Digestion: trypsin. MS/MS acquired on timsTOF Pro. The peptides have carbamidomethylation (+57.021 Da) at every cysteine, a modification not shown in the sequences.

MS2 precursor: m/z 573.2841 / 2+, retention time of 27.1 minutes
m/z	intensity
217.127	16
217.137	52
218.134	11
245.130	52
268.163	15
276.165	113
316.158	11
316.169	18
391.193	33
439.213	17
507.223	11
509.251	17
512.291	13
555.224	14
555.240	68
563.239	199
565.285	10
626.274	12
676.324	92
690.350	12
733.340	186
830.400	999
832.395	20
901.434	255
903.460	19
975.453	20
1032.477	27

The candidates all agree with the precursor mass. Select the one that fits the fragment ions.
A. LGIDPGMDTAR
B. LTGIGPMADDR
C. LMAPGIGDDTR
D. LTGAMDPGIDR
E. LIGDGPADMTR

Answer C: LMAPGIGDDTR.

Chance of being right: 99%
Fragment ions: 217.137 (a2), 245.130 (b2), 268.163 (int PGI), 276.165 (y2), 316.169 (b3), 391.193 (y3), 555.240 (int PGIGDD), 563.239 (y5), 676.324 (y6), 733.340 (y7), 830.400 (y8), 901.434 (y9), 1032.477 (y10)